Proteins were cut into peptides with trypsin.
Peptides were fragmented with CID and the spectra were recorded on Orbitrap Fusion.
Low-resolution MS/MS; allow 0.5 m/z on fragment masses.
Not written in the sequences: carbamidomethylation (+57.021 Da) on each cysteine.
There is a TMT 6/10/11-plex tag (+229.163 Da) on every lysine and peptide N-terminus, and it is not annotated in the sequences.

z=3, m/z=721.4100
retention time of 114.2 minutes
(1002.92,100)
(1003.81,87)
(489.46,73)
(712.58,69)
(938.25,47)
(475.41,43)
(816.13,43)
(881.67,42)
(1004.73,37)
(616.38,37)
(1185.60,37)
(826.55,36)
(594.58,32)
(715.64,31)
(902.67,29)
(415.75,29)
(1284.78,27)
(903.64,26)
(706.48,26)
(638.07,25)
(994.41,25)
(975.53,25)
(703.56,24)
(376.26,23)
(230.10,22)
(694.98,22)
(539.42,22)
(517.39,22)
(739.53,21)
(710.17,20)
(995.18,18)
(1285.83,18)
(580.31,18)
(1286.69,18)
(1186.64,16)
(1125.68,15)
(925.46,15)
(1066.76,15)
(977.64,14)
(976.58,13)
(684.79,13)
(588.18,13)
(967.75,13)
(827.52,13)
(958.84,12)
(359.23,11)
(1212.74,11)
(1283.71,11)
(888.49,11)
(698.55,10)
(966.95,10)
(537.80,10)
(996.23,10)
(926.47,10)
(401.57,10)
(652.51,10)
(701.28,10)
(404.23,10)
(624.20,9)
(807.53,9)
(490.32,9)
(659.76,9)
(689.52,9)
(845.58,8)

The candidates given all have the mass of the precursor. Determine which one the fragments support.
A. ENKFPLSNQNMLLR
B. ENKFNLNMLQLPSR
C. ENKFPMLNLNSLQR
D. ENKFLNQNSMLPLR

Candidate A.

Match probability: 99%
Matched peaks: 359.23 b1 | 415.75 b3++ | 489.46 b4++ | 537.80 b5++ | 594.58 b6++ | 638.07 b7++ | 694.98 b8++ | 715.64 parent-H2O+++ | 816.13 b10++ | 845.58 y12++ | 881.67 b11++ | 888.49 y7 | 902.67 y13++ | 938.25 b12++ | 975.53 y8 | 976.58 y8 isotope | 977.64 b4 | 994.41 b13++ | 1185.60 y10 | 1186.64 y10 isotope